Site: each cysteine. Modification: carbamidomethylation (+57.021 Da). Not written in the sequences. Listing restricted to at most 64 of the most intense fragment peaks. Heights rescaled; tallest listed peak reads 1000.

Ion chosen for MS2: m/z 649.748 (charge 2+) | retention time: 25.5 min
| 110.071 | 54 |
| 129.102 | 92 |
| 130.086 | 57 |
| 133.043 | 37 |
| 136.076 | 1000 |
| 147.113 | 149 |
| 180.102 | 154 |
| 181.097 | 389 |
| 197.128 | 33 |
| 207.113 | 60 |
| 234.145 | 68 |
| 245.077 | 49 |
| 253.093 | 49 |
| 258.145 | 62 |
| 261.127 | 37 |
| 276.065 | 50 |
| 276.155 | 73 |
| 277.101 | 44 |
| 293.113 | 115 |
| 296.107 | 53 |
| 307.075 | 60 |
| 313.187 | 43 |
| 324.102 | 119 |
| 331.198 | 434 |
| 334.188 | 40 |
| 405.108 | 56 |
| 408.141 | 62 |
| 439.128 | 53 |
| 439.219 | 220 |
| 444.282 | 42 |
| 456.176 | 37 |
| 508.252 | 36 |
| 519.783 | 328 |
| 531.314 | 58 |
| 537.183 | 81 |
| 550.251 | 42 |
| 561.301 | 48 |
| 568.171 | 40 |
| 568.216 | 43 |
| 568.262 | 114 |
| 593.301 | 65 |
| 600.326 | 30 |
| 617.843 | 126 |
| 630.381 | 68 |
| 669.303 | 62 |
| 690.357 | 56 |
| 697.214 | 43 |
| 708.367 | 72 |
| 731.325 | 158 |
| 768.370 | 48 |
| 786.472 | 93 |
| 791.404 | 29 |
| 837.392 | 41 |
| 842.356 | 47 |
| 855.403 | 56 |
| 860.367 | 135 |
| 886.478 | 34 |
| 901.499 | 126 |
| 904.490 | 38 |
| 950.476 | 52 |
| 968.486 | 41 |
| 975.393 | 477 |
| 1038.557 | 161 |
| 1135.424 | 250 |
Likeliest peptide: YCDEYEYEK
Certainty: 0.99
Alternative assignments: -
Mods: only the fixed ones
Calculated monoisotopic mass: 1297.4809 Da
Intensity explained: 53%
Backbone bonds with an ion: 8 of 8
Measured neutral mass: 1297.481 Da
Fragment annotation: 147.11 y1; 276.16 y2; 439.22 y3; 568.26 y4; 731.33 y5; 860.37 y6; 975.39 y7; 1135.42 y8; 568.22 y8 2+; 324.10 b2; 439.13 b3; 568.17 b4; 129.10 y1-H2O; 130.09 y1-NH3; 258.15 y2-H2O; 550.25 y4-H2O; 842.36 y6-H2O; 296.11 a2; 245.08 int. DE; 276.07 int. CD; 293.11 int. EY; 405.11 int. CDE; 408.14 int. DEY; 456.18 int. YEY; 537.18 int. DEYE; 133.04 immonium C(cam); 136.08 immonium Y
Another precursor seems to contribute: LM(+15.99)HDGVVSLPSK, charge 2, m/z 649.84; its peaks: 234.15 y2; 261.13 b2; 331.20 y3; 444.28 y4; 531.31 y5; 630.38 y6; 669.30 b6; 768.37 b7; 786.47 y8; 855.40 b8; 901.50 y9; 968.49 b9; 1038.56 y10

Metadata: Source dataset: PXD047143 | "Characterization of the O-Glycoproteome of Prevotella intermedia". The analysed material came from Prevotella intermedia ATCC 25611 = DSM 20706. Sample conditions: strain: ATCC 25611. Protein cleavage by trypsin. These spectra were measured on Orbitrap Fusion Lumos.